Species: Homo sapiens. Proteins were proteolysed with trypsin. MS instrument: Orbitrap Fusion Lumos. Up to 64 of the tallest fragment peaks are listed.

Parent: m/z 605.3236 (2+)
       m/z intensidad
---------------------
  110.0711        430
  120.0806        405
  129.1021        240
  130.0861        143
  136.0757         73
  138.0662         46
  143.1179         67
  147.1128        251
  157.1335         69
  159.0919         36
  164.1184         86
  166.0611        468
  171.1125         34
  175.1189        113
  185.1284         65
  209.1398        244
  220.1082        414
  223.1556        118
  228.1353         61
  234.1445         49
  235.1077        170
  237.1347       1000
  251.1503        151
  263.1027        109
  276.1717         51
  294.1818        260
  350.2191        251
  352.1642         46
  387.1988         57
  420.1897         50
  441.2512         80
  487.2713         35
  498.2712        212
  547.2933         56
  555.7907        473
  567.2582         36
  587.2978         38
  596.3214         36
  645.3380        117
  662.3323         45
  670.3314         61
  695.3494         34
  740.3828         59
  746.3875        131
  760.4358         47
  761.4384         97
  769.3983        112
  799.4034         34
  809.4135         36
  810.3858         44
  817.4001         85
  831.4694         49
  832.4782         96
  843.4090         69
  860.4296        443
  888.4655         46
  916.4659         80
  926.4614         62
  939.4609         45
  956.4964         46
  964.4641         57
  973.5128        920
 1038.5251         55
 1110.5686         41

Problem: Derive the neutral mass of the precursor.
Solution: 1208.633 Da, from (m/z − 1.00728) × 2.

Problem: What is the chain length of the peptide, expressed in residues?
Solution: The peptide has 10 residues.

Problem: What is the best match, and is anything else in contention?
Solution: VHLNTFGFFK, very strong, 99%

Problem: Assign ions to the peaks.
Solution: 147.1128 (y1 +K) | 294.1818 (y2 +F) | 441.2512 (y3 +F) | 498.2712 (y4 +G) | 645.3380 (y5 +F) | 746.3875 (y6 +T) | 860.4296 (y7 +N) | 973.5128 (y8 +L) | 1110.5686 (y9 +H) | 555.7907 (y9(2+)) | 237.1347 (b2 +VH) | 350.2191 (b3 +L) | 769.3983 (b7) | 916.4659 (b8 +F) | 129.1021 (y1-H2O) | 130.0861 (y1-NH3) | 276.1717 (y2-H2O) | 843.4090 (y7-NH3) | 956.4964 (y8-NH3) | 547.2933 (b5-H2O) | 695.3494 (b6-NH3) | 209.1398 (a2) | 596.3214 (prec-H2O(2+)) | 223.1556 (internal HL-CO) | 228.1353 (internal LN) | 251.1503 (internal HL) | 352.1642 (internal FGF) | 420.1897 (internal NTFG) | 110.0711 (imm. H) | 120.0806 (imm. F)